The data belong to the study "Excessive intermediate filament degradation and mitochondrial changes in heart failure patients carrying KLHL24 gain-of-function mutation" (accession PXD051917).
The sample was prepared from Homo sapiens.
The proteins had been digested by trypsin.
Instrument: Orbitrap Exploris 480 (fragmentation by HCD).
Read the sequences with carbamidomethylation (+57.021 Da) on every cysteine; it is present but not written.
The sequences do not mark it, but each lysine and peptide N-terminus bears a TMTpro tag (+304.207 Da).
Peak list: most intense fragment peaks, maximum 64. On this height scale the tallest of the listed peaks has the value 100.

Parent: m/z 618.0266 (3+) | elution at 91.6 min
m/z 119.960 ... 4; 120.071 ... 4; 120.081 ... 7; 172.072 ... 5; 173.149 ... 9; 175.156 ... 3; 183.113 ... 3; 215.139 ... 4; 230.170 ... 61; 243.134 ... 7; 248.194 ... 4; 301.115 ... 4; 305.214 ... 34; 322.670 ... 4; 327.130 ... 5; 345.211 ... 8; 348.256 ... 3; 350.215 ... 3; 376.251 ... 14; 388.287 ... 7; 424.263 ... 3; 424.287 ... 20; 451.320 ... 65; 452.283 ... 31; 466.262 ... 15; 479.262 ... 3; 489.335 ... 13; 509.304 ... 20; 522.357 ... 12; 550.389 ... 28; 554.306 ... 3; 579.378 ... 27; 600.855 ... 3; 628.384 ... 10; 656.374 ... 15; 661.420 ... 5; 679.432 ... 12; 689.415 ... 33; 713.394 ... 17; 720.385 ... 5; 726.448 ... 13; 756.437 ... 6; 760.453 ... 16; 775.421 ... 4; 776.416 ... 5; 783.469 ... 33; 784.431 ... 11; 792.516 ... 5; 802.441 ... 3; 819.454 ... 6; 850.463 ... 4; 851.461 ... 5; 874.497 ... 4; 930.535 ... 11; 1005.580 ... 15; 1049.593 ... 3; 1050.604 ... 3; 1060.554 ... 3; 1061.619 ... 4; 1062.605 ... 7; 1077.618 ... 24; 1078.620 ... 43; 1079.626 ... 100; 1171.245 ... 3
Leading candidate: ALEAANGELEVK
Reliability: confident, 99%
Mods: only the fixed ones
Elemental formula: C69[13C]14H140N16[15N]4O26
Mass error: -1.0 ppm
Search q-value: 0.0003
Source protein: Keratin, type I cytoskeletal 19 (KRT19, P08727)
Residues: 100-111
Taxon: Homo sapiens
Measured neutral mass: 1851.058 Da
Peak assignments:
- 451.32: y1
- 550.39: y2
- 679.43: y3
- 792.52: y4
- 376.25: b1
- 489.34: b2
- 689.42: b4
- 760.45: b5
- 874.50: b6
- 1060.55: b8
- 661.42: y3-H2O
- 348.26: a1
- 301.12: internal NGE
- 305.21: tag ion